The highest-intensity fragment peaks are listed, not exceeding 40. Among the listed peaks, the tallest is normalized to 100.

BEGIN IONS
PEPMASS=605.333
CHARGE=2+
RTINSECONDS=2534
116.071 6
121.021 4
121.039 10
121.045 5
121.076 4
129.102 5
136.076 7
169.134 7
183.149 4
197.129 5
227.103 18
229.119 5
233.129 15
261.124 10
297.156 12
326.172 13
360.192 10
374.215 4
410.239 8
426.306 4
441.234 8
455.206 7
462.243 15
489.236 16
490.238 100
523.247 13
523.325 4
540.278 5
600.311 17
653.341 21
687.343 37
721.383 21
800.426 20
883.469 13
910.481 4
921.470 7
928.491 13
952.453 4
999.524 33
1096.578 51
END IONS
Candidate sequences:
  IPAQISPEGRAA: 0.99
Modifications: none | Molecular formula: C52H88N16O17 | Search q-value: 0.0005 | From protein: Talin-1 (TLN1, Q9Y490) | Organism: Homo sapiens | Measured neutral mass: 1208.651 Da | Stretches of unproven order: P7-E8, G9-A12
Annotated peaks: {"374.215": "y_4", "600.311": "y_6", "687.343": "y_7", "800.426": "y_8", "928.491": "y_9", "999.524": "y_10", "1096.578": "y_11", "410.239": "b_4", "523.325": "b_5", "910.481": "y_9-18", "540.278": "y_11-17(2+)", "183.149": "a_2", "297.156": "internal PAQ"}

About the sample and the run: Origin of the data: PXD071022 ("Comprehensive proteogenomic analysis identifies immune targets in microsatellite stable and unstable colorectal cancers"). Organism: Homo sapiens. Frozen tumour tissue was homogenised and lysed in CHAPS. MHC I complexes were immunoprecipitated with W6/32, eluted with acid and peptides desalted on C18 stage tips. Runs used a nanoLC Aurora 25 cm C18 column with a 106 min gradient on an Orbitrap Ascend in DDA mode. The sample: material: primary tumor tissue (large intestine); clinical group: mucinous adenocarcinoma; extract: HLA class I peptides (W6/32 immunoprecipitation). The peptides were measured without protease digestion. The spectra were recorded on Orbitrap Ascend.